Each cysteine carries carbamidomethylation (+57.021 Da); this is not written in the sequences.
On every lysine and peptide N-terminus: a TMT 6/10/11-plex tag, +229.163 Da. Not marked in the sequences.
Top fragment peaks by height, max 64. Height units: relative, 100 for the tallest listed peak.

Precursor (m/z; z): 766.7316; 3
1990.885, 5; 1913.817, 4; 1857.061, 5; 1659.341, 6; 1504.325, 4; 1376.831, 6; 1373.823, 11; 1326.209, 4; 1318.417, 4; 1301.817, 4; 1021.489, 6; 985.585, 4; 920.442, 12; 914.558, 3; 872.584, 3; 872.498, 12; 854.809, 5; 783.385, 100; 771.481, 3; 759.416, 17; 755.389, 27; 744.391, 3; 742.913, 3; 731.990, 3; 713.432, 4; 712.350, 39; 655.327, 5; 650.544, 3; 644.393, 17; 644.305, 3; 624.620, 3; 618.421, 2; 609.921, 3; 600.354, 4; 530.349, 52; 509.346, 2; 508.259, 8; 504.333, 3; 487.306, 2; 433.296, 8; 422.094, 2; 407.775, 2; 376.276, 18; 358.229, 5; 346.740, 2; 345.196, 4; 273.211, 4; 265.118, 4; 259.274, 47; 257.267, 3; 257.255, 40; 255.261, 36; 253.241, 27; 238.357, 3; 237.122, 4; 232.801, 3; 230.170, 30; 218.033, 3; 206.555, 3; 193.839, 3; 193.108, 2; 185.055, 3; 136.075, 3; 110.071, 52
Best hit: DYFGAHTYELLDNPGK
Confidence: near certain, 99%
Could also be: none in contention
Backbone bonds with an ion: 14 of 15
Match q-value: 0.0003
Neutral mass: 2297.173 Da
Order not fixed by the main ion series: Y8-E9
Peak identities:
y1: 376.276
y2: 433.296
y3: 530.349
y4: 644.393
y5: 759.416
y6: 872.498
y7: 985.585
b1: 345.196
b2: 508.259
b3: 655.327
b4: 712.350
b5: 783.385
b6: 920.442
b7: 1021.489
a5: 755.389
int(TY-CO): 237.122
int(TY): 265.118
Imm-H: 110.071
Imm-Y: 136.075
cleaved tag: 230.170

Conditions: Sample from Mytilus galloprovincialis. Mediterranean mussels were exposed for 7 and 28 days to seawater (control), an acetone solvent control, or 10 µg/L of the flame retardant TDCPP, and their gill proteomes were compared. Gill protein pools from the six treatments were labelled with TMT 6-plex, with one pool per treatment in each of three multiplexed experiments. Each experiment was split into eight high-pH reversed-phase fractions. Conditions of this sample: run type: fraction series; material: gills; mixed conditions: control, solvent control (acetone) and TDCPP 10 µg/L at 7 and 28 days; extract: high pH reversed-phase peptide fraction; fraction: fraction 6. Enzyme: trypsin. Tandem mass spectra were obtained on LTQ Orbitrap Elite.